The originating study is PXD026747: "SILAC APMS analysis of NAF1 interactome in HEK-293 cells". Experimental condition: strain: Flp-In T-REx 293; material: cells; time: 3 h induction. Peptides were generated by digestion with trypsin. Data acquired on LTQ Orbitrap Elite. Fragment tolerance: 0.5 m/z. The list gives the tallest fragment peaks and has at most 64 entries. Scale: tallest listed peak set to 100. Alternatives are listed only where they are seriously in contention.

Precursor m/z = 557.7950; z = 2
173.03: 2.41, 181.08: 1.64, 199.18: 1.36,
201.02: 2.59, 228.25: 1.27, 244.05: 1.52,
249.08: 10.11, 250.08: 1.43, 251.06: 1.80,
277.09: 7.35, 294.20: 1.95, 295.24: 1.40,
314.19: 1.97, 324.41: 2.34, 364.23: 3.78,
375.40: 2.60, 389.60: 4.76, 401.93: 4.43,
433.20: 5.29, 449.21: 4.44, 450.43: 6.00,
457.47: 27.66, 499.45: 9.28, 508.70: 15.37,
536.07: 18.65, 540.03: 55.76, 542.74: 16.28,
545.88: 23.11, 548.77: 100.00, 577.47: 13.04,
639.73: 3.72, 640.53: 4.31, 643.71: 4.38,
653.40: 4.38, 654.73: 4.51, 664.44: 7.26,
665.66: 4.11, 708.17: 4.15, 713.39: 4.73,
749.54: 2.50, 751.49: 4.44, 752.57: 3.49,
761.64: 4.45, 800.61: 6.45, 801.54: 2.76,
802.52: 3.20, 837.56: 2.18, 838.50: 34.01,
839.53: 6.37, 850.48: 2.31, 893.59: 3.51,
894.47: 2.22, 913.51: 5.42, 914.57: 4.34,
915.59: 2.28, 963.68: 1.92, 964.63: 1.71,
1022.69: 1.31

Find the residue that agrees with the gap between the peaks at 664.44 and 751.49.
Measured gap 87.05 versus residue mass 87.03: a match to serine (S).

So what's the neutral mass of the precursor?
1113.575 Da, i.e. (m/z − 1.00728) × 2.

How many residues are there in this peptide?
It has 10 residues.

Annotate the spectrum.
y5 577.47; y6 +S 664.44; y7 +S 751.49; y8 +S 838.50; b3 +LYS 364.23; b4-18 433.20; a2 249.08; precursor-18^2 548.77; y8 iso1 839.53

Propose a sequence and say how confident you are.
- LYSSSGPELR[Label:13C(6)] (99%)

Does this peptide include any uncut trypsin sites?
No missed sites.

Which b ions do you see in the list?
b3.

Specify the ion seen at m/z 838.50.
Ion y8 is the peak at m/z 838.50: the last 8 residues (SSSGPELR), charge 1+.

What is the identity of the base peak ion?
Ion: precursor-18^2. m/z: 548.77. Corresponds to the whole peptide after loss of water.